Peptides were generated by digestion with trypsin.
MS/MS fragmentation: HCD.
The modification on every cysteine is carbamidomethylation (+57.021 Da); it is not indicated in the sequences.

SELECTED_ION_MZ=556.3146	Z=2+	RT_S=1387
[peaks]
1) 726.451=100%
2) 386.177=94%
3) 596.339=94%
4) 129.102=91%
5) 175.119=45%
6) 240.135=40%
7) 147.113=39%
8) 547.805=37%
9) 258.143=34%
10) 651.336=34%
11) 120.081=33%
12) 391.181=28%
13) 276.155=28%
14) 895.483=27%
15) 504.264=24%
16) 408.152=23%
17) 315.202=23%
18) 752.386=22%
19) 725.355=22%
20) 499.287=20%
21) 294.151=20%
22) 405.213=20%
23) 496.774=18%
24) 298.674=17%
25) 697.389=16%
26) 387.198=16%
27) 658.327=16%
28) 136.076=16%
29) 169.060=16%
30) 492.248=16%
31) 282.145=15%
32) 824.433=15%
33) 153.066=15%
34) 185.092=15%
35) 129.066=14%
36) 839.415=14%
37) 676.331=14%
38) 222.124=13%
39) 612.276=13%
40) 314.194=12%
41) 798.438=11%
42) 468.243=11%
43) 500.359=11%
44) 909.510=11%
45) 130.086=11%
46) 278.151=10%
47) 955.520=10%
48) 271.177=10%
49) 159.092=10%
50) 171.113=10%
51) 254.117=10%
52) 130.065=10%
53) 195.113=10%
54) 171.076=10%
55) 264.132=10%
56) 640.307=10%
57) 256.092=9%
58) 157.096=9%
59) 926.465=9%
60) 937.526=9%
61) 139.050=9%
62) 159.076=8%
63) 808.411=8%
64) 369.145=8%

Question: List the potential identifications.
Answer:
#1 RNDPELVIR, 0.99

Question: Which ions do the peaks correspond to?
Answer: {"175.119": "y1", "500.359": "y4", "315.202": "y5(2+)", "726.451": "y6", "955.520": "y8", "386.177": "b3", "612.276": "b5", "725.355": "b6", "824.433": "b7", "271.177": "y2-17", "369.145": "b3-17", "547.805": "precursor-17(2+)"}